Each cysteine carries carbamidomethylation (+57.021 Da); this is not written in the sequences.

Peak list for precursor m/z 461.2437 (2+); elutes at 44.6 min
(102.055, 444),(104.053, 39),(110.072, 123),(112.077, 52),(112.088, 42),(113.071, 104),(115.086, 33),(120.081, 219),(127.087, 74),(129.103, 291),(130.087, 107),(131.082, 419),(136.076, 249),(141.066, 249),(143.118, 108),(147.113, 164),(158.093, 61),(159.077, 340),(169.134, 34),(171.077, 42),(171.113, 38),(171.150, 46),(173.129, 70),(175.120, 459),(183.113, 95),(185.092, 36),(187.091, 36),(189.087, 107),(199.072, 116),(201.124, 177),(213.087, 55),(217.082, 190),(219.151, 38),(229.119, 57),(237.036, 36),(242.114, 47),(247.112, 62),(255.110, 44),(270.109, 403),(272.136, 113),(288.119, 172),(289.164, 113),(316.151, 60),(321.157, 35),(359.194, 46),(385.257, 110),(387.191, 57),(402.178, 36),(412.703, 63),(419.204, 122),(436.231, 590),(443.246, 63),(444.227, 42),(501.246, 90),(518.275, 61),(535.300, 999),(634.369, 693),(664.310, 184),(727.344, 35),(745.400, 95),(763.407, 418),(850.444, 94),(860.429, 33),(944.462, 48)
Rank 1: ASEVVFNR (confidence 0.99)
Modifications: none; Matched intensity: 71%; Bonds covered: 7 of 7; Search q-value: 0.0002; Observed mass: 920.473 Da; Order taken from the database: none
Peak assignments:
(102.055, 444) <imm(E)>,(104.053, 39) <unassigned>,(110.072, 123) <unassigned>,(112.077, 52) <unassigned>,(112.088, 42) <imm(R-NH3)>,(113.071, 104) <unassigned>,(115.086, 33) <unassigned>,(120.081, 219) <imm(F)>,(127.087, 74) <unassigned>,(129.103, 291) <unassigned>,(130.087, 107) <unassigned>,(131.082, 419) <a2>,(136.076, 249) <unassigned>,(141.066, 249) <b2-H2O>,(143.118, 108) <unassigned>,(147.113, 164) <unassigned>,(158.093, 61) <y1-NH3>,(159.077, 340) <b2>,(169.134, 34) <unassigned>,(171.077, 42) <unassigned>,(171.113, 38) <unassigned>,(171.150, 46) <unassigned>,(173.129, 70) <unassigned>,(175.120, 459) <y1>,(183.113, 95) <unassigned>,(185.092, 36) <unassigned>,(187.091, 36) <unassigned>,(189.087, 107) <int(SE-CO)>,(199.072, 116) <int(SE-H2O)>,(201.124, 177) <int(EV-CO)>,(213.087, 55) <unassigned>,(217.082, 190) <int(SE)>,(219.151, 38) <unassigned>,(229.119, 57) <int(EV)>,(237.036, 36) <unassigned>,(242.114, 47) <unassigned>,(247.112, 62) <unassigned>,(255.110, 44) <unassigned>,(270.109, 403) <b3-H2O>,(272.136, 113) <y2-NH3>,(288.119, 172) <b3>,(289.164, 113) <y2>,(316.151, 60) <int(SEV)>,(321.157, 35) <unassigned>,(359.194, 46) <a4>,(385.257, 110) <unassigned>,(387.191, 57) <b4>,(402.178, 36) <unassigned>,(412.703, 63) <unassigned>,(419.204, 122) <y3-NH3>,(436.231, 590) <y3>,(443.246, 63) <unassigned>,(444.227, 42) <unassigned>,(501.246, 90) <unassigned>,(518.275, 61) <y4-NH3>,(535.300, 999) <y4>,(634.369, 693) <y5>,(664.310, 184) <unassigned>,(727.344, 35) <unassigned>,(745.400, 95) <y6-H2O>,(763.407, 418) <y6>,(850.444, 94) <y7>,(860.429, 33) <unassigned>,(944.462, 48) <unassigned>

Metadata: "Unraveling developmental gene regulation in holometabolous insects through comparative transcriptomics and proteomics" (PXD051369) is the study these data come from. The sample comes from Bombyx mori. Conditions of this sample: material: whole animal; time: pupa, day 3 post-pupation; stage: pupa. The proteins had been digested by trypsin. Recorded with HCD fragmentation (instrument: Orbitrap Exploris 480).